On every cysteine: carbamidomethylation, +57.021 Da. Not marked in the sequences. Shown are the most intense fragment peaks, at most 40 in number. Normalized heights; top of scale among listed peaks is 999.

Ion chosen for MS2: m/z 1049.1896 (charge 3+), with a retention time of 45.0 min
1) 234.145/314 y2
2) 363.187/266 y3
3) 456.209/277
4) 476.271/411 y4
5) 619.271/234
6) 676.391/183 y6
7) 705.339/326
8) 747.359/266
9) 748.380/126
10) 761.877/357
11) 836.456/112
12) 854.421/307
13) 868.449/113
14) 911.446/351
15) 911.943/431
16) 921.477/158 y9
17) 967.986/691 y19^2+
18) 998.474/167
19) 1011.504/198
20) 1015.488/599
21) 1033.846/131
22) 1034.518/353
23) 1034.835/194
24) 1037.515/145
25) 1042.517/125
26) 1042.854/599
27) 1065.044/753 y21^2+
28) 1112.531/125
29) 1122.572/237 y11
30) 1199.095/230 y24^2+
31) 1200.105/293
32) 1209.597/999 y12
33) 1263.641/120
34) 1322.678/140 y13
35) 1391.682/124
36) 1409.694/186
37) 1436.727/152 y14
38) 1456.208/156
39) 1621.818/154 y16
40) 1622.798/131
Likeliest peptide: (ac)-TGQEYKPGNPPAEIGQNISSNSSASILESK (prob. 0.85) or another sequence or form (prob. 0.15)
Formula: C133H213N37O51; Monoisotopic mass: 3144.5211 Da; Bond coverage: 13 of 29; Taxon: Homo sapiens

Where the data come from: Sample organism: Homo sapiens. Proteins were cut into peptides with trypsin. The data were collected using HCD fragmentation.